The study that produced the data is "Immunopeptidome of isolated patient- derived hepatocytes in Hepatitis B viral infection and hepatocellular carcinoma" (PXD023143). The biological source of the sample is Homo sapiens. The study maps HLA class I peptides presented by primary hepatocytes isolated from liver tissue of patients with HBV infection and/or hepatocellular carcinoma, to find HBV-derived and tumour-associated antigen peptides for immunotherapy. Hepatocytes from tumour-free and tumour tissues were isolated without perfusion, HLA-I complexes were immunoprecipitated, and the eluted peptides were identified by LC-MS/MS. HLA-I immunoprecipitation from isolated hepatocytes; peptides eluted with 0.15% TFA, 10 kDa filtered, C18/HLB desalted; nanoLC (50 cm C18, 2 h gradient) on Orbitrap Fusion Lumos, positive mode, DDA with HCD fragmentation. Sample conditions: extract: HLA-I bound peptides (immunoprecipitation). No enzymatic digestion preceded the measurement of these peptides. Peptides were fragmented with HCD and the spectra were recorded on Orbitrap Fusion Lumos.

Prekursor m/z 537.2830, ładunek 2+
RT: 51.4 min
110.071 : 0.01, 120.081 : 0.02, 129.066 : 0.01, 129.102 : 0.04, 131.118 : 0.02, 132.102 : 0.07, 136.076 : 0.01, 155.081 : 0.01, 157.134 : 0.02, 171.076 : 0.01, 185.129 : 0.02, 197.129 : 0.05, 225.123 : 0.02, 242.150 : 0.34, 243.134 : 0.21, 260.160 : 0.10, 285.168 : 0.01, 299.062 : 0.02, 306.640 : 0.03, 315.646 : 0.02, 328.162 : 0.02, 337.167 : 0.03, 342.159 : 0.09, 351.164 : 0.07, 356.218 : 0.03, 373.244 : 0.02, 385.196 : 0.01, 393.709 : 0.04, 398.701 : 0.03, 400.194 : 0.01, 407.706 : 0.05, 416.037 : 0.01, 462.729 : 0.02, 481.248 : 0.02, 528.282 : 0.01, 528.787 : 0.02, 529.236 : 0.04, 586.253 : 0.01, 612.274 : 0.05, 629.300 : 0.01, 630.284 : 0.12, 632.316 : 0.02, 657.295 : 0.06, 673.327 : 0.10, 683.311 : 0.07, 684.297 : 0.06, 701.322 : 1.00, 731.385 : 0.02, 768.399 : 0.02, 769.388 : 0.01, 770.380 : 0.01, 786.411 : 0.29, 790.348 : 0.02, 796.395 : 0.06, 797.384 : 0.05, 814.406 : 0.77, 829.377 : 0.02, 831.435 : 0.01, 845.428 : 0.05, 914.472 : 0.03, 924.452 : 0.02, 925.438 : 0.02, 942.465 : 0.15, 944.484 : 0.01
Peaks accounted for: 701.322 (b6+) | 814.406 (b7+) | 242.150 (y2-H2O+) | 786.411 (a7+) | 243.134 (y2-NH3+) | 942.465 (b8+) | 630.284 (b5+) | 673.327 (a6+) | 260.160 (y2+) | 342.159 (b6-H2O++) | 351.164 (b6++) | 683.311 (b6-H2O+) | 132.102 (y1+) | 684.297 (b6-NH3+) | 796.395 (b7-H2O+) | 797.384 (b7-NH3+) | 612.274 (b5-H2O+) | 407.706 (b7++) | 529.236 (b4+) | 356.218 (y3-NH3+) | 398.701 (b7-H2O++) | 914.472 (a8+) | 306.640 (b5-H2O++) | 157.134 (int(AL-CO)) | 185.129 (int(AL)) | 925.438 (b8-NH3+) | 315.646 (b5++) | 462.729 (b8-H2O++) | 924.452 (b8-H2O+) | 373.244 (y3+) | 400.194 (b3+) | 528.282 (prec-H2O++) | 285.168 (b2+)
Peptide: QRDETALQL (prob. 99%)
Modifications: none
Elemental formula: C44H76N14O17
Monoisotopic mass: 1072.5513 Da
Mass error: +0.1 ppm
Intensity explained: 86%
Backbone bonds with an ion: 7 of 8
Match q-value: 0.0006
Protein: Thyroid receptor-interacting protein 11 (TRIP11, Q15643)
Organism: Homo sapiens